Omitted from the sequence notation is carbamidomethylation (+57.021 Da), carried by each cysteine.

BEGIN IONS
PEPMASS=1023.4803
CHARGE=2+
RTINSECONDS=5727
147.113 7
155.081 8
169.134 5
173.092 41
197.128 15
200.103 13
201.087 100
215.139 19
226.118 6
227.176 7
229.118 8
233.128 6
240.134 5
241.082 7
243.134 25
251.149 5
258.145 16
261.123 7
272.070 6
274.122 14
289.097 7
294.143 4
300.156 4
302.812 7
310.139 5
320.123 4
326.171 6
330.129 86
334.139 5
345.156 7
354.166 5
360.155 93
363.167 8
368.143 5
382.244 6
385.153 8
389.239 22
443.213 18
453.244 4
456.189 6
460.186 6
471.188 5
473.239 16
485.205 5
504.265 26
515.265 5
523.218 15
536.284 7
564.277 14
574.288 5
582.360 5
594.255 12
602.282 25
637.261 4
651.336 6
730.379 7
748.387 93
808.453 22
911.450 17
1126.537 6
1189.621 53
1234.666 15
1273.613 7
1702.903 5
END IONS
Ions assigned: 147.113 [y1] | 389.239 [y3] | 504.265 [y4] | 651.336 [y5] | 748.387 [y6] | 911.450 [y7] | 1126.537 [y9] | 1273.613 [y10] | 201.087 [b2] | 330.129 [b3] | 443.213 [b4] | 258.145 [y2-H2O] | 730.379 [y6-H2O] | 173.092 [a2] | 200.103 [int. AQ] | 215.139 [int. EI-CO] | 229.118 [int. DL] | 233.128 [int. YP-CO] | 243.134 [int. EI] | 261.123 [int. YP] | 345.156 [int. QFS-H2O] | 360.155 [int. PFD] | 363.167 [int. QFS] | 473.239 [int. PFDL] | 523.218 [int. YPFD] | 602.282 [int. PFDLE]
Peptide candidates:
#1 AEEIMAQFSQYPFDLEK (very strong, 99%)
Mods: none; Molecular formula: C93H136N20O30S; Backbone bonds with an ion: 11 of 16; Taxon: Saccharomyces cerevisiae

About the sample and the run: Organism of origin: Saccharomyces cerevisiae. Conditions of this sample: medium: YPD. The enzyme used for digestion was trypsin. What were the spectra measured on? Q Exactive HF.